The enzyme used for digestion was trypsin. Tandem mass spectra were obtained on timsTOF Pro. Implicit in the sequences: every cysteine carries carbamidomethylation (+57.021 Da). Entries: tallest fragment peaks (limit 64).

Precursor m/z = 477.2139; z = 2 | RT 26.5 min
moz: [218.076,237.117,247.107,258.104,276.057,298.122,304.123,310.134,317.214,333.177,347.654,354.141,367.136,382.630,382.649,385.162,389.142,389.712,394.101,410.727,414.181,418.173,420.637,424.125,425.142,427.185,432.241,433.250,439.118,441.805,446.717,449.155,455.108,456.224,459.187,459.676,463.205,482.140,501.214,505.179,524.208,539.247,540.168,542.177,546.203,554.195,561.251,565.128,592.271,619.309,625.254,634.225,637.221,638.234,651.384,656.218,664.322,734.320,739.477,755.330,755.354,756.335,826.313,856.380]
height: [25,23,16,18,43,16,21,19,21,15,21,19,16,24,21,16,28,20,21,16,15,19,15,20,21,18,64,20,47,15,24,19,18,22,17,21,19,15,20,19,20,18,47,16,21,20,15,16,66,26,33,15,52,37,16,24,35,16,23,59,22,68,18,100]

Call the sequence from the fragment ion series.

Precursor m/z = 477.2139, charge = 2+, neutral mass = 952.413 Da.

y-ion ladder, read starting at the C-terminus, from H2O plus a proton (19.018):
y 317.214: +298.196 = residues not identified by this step
y 432.241: +115.027 = D
y 592.271: +160.030 = C(+57.02)
y 755.330: +163.059 = Y
y 856.380: +101.050 = T
From the last y ion to the whole peptide (MH+): 97.04 = P

What the steps support is PTYCD<gap 298.196>; they leave the rest open.

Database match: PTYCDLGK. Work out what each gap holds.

Gap 298.196 -> LGK (298.200)
The whole peptide comes to 952.432 Da, against 952.413 measured.

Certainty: probable, 90%
Marked peaks: 317.21 -> y3, 389.14 -> internal CDL, 425.14 -> internal TYC, 432.24 -> y4, 540.17 -> internal TYCD, 592.27 -> y5, 637.22 -> b5, 755.33 -> y6, 856.38 -> y7